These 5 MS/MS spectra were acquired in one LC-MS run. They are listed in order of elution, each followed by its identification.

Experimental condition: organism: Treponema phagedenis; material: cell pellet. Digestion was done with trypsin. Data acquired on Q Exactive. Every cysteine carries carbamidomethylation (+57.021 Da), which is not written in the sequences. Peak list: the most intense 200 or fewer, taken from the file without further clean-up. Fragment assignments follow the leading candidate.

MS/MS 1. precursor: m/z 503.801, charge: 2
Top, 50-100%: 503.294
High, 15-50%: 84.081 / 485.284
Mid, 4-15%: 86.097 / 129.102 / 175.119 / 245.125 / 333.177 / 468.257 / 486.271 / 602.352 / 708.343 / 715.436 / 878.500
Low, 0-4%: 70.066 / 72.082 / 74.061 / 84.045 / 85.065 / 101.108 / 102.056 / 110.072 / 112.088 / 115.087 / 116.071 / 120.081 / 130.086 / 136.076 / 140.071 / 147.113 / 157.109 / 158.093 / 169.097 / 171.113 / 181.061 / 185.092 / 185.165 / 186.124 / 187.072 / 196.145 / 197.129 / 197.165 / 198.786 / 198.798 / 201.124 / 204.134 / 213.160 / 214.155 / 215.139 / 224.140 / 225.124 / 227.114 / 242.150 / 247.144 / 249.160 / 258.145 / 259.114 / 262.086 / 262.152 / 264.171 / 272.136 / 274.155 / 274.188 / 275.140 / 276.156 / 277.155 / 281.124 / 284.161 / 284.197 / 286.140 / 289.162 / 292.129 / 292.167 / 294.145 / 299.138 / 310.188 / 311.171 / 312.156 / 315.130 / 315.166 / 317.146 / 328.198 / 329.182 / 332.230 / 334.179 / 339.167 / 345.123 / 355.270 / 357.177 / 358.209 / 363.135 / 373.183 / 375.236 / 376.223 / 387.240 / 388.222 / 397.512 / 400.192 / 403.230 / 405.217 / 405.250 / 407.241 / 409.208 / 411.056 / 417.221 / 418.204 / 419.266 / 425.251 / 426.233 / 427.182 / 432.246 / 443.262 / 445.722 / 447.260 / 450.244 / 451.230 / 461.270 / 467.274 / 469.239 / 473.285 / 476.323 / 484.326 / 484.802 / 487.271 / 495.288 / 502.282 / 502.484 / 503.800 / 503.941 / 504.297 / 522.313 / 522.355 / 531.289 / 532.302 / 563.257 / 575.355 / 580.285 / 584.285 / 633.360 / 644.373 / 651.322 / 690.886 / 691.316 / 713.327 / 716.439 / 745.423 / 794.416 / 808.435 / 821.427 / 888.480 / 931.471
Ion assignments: 72.082 = imm V, 84.045 = imm E-H2O, 84.081 = imm K-NH3, 86.097 = imm L/I, 101.108 = a1, 102.056 = imm E, 129.102 = y1-H2O, 130.086 = y1-NH3, 136.076 = imm Y, 147.113 = y1, 258.145 = y2-H2O, 264.171 = a2, 274.155 = b2-H2O, 275.140 = b2-NH3, 276.156 = y2, 284.197 = internal-LVA, 286.140 = internal-VGE, 292.167 = b2, 315.166 = y3-H2O, 333.177 = y3, 334.179 = y3 isotope, 376.223 = internal-YLV, 387.240 = b3-H2O, 388.222 = b3-NH3, 405.250 = b3, 432.246 = y4, 447.260 = internal-YLVA, 495.288 = prec-NH3(2+), 503.800 = prec(2+), 575.355 = b5, 602.352 = y6, 715.436 = y7, 716.439 = y7 isotope, 878.500 = y8
Call: KYLVAVGEK
Probability: 99%
From protein: Small ribosomal subunit protein bS20 (rpsT, A0A0B7GX13)
Position in protein: 34-42
Probable second peptide in the scan: ADLGAYQNR (2+), giving 175.119 = y1, 187.072 = b2, 289.162 = y2, 357.177 = b4, 417.221 = y3, 580.285 = y4, 651.322 = y5, 708.343 = y6, 821.427 = y7

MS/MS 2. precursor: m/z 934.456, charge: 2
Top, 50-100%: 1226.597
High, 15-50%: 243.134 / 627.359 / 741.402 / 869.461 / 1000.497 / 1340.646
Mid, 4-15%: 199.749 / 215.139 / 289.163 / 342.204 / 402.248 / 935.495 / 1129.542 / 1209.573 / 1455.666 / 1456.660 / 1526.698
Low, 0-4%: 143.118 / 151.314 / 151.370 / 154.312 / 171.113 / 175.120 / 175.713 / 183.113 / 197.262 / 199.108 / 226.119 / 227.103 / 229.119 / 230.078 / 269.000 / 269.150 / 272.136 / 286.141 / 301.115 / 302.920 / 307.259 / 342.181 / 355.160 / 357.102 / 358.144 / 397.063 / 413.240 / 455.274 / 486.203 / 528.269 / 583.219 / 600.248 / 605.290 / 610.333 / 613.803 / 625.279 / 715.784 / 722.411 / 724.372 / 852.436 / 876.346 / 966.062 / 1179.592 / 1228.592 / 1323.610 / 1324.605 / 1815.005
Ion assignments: 143.118 = internal-VA-CO, 171.113 = internal-VA, 175.120 = y1, 199.108 = internal-PE-CO, 215.139 = a2, 226.119 = internal-PQ, 227.103 = internal-PE, 229.119 = internal-EV, 230.078 = internal-DN, 243.134 = b2, 272.136 = y2-NH3, 286.141 = internal-VAD, 289.163 = y2, 301.115 = internal-ADN, 342.204 = b3, 358.144 = internal-PEM, 402.248 = y3, 413.240 = b4, 486.203 = internal-PEMQ, 528.269 = b5, 600.248 = internal-PEMQN, 605.290 = y10-NH3(2+), 610.333 = y5-NH3, 613.803 = y10(2+), 625.279 = b6-NH3, 627.359 = y5, 724.372 = y6-NH3, 741.402 = y6, 852.436 = y7-NH3, 869.461 = y7, 1000.497 = y8, 1129.542 = y9, 1209.573 = y10-NH3, 1226.597 = y10, 1323.610 = y11-NH3, 1324.605 = y11-NH3 isotope, 1340.646 = y11, 1455.666 = y12, 1456.660 = y12 isotope, 1526.698 = y13
Call: LEVADNPEMQNPQINR
Probability: 99%
From protein: FecR domain-containing protein (FUT82_09700, A0A0B7GVK9)
Position in protein: 344-359

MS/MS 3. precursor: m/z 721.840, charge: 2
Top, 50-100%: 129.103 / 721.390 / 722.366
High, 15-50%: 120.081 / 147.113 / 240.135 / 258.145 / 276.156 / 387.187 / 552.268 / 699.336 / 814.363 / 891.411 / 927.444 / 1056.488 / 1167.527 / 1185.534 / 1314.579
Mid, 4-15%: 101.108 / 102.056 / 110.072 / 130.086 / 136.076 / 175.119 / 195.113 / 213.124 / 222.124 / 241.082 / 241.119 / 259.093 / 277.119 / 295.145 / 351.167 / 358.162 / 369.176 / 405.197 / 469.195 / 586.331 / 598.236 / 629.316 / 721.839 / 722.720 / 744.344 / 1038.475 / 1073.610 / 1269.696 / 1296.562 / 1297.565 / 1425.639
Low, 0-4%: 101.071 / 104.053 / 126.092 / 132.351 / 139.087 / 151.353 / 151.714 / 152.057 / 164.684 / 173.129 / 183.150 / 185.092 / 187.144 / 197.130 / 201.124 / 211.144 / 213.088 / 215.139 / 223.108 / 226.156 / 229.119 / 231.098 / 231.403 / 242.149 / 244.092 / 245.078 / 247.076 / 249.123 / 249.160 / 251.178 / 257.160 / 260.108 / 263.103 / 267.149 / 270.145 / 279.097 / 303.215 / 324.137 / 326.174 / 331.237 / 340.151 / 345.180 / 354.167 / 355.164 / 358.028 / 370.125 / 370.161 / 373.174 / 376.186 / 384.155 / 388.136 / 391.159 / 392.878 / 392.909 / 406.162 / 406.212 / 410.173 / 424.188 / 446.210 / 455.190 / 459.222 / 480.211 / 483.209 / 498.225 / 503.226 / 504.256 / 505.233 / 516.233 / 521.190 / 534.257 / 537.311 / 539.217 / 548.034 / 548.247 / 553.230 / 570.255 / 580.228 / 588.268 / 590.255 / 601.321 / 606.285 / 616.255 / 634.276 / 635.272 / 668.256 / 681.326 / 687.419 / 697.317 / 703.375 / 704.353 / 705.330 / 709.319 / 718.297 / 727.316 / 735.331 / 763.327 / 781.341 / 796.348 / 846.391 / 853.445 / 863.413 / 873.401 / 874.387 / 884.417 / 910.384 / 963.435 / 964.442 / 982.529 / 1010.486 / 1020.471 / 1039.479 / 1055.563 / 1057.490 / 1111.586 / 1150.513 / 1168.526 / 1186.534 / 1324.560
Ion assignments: 101.108 = a1, 102.056 = imm E, 120.081 = imm F, 129.103 = y1-H2O, 130.086 = y1-NH3, 147.113 = y1, 201.124 = internal-LD-CO, 229.119 = internal-LD, 231.098 = internal-EE-CO, 240.135 = b2-H2O, 241.082 = internal-EE-H2O, 241.119 = b2-NH3, 249.123 = internal-FE-CO, 258.145 = b2, 259.093 = internal-EE, 263.103 = internal-DF, 267.149 = internal-FF-CO, 276.156 = y2, 277.119 = internal-FE, 295.145 = internal-FF, 340.151 = internal-ELD-H2O, 358.162 = internal-ELD, 369.176 = b3-H2O, 370.125 = internal-EEE-H2O, 370.161 = b3-NH3, 376.186 = internal-LDF, 387.187 = b3, 388.136 = internal-EEE, 405.197 = y3, 406.162 = internal-FEE, 410.173 = internal-DFF, 424.188 = internal-FFE, 446.210 = b7(2+), 498.225 = b4-H2O, 505.233 = internal-ELDF, 516.233 = b4, 534.257 = y4-H2O, 539.217 = internal-DFFE, 552.268 = y4, 553.230 = internal-FFEE, 601.321 = a5, 629.316 = b5, 681.326 = y5-H2O, 699.336 = y5, 721.839 = prec(2+), 727.316 = b6-NH3, 744.344 = b6, 796.348 = y6-H2O, 814.363 = y6, 863.413 = a7, 873.401 = b7-H2O, 874.387 = b7-NH3, 891.411 = b7, 927.444 = y7, 1010.486 = a8, 1020.471 = b8-H2O, 1038.475 = b8, 1039.479 = b8 isotope, 1056.488 = y8, 1057.490 = y8 isotope, 1167.527 = b9, 1168.526 = b9 isotope, 1185.534 = y9, 1186.534 = y9 isotope, 1296.562 = b10, 1297.565 = y10-NH3, 1314.579 = y10
Call: KEEELDFFEEK
Probability: 99%
From protein: Translation initiation factor IF-2 (infB, A0AAE6IRQ9)
Position in protein: 273-283

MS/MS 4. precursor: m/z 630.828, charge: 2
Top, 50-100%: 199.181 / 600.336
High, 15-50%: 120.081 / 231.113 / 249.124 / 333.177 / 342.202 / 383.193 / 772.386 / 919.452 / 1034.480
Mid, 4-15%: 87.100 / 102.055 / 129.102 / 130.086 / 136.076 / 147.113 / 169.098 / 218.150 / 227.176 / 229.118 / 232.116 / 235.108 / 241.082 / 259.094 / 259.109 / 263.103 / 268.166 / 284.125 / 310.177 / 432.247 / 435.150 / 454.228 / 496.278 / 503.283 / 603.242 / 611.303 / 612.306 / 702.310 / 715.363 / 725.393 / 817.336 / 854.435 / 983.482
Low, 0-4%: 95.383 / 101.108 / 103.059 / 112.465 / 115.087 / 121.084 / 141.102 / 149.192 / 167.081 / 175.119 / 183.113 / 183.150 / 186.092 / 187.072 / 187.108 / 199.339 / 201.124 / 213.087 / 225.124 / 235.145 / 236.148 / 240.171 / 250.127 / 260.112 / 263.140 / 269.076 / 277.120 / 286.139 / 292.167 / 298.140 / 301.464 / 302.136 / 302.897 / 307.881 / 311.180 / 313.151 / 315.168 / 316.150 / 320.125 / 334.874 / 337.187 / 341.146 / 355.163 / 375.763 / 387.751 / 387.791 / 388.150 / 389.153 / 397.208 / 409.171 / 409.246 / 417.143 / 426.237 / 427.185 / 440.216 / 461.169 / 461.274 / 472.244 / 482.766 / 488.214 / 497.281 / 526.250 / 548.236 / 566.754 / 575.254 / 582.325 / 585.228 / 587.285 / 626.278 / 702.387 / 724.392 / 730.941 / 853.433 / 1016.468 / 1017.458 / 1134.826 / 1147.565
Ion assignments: 101.108 = imm K, 120.081 = imm F, 121.084 = imm F isotope, 129.102 = y1-H2O, 130.086 = y1-NH3, 141.102 = internal-PA-CO, 147.113 = y1, 169.098 = internal-PA, 187.072 = internal-DA, 199.181 = a2, 201.124 = y2-NH3, 213.087 = internal-DP, 218.150 = y2, 227.176 = b2, 229.118 = internal-ID, 235.108 = internal-DF-CO, 263.103 = internal-DF, 268.166 = internal-PAV, 284.125 = internal-DPA, 286.139 = internal-AVD, 315.168 = y3-H2O, 316.150 = y3-NH3, 320.125 = internal-DFG, 333.177 = y3, 341.146 = internal-GDPA, 342.202 = b3, 383.193 = internal-DPAV, 432.247 = y4, 435.150 = internal-DFGD, 454.228 = internal-PAVDA, 503.283 = y5, 582.325 = y6-H2O, 600.336 = y6, 715.363 = y7, 772.386 = y8, 919.452 = y9, 1016.468 = y10-H2O, 1017.458 = y10-NH3, 1034.480 = y10, 1147.565 = y11
Call: IIDFGDPAVDAK
Probability: 99%
From protein: Cyclic nucleotide-binding domain protein (FUT82_04460, A0A0B7GSZ0)
Position in protein: 52-63

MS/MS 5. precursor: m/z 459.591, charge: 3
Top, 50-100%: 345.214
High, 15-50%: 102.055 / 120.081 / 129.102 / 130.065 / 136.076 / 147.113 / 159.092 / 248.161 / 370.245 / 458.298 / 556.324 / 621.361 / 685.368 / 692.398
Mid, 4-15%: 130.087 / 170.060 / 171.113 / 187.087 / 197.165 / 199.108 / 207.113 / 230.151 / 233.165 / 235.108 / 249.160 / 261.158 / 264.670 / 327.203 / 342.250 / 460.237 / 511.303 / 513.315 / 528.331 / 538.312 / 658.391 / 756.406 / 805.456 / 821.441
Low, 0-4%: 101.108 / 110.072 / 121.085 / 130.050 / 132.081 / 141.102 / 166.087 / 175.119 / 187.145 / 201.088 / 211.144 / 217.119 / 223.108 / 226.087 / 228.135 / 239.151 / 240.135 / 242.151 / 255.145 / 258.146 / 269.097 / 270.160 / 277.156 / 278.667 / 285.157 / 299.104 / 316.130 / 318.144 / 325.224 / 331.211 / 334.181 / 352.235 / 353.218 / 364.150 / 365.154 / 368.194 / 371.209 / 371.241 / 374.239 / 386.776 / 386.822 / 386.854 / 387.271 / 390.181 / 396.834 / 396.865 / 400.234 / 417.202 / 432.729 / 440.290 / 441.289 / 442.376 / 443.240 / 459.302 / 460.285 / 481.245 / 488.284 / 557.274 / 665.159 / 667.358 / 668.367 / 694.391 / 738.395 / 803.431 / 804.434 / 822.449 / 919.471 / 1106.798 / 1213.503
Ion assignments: 101.108 = a1, 102.055 = imm E, 129.102 = y1-H2O, 130.087 = y1-NH3, 136.076 = imm Y, 147.113 = y1, 159.092 = imm W, 171.113 = internal-PT-CO, 199.108 = internal-PT, 201.088 = internal-EA, 207.113 = internal-AY-CO, 211.144 = internal-LP, 230.151 = y2-H2O, 235.108 = internal-AY, 239.151 = b3-H2O, 240.135 = b3-NH3, 242.151 = internal-GAL, 248.161 = y2, 249.160 = internal-YL-CO, 277.156 = internal-YL, 278.667 = b5(2+), 316.130 = internal-WE, 327.203 = y3-H2O, 334.181 = b6-H2O(2+), 342.250 = a4, 345.214 = y3, 352.235 = b4-H2O, 353.218 = b4-NH3, 364.150 = internal-EAY, 365.154 = internal-EAY isotope, 370.245 = b4, 371.209 = internal-ALW, 440.290 = y4-H2O, 441.289 = y4-H2O isotope, 528.331 = a5, 538.312 = b5-H2O, 556.324 = b5, 621.361 = y5, 667.358 = b6-H2O, 668.367 = b6-H2O isotope, 685.368 = b6, 692.398 = y6, 738.395 = b7-H2O, 756.406 = b7, 803.431 = y7-H2O, 804.434 = y7-H2O isotope, 821.441 = y7, 822.449 = y7 isotope, 919.471 = b8
Call: KGALWEAYLPTK
Probability: 99%
From protein: Mannosylglycerate hydrolase MGH1-like glycoside hydrolase domain-containing protein (FUT82_09345, A0A0B7GWX5)
Position in protein: 349-360
Probable second peptide in the scan: IFGINLNK (2+), giving 261.158 = b2, 374.239 = y3, 488.284 = y4, 658.391 = b6, 805.456 = y7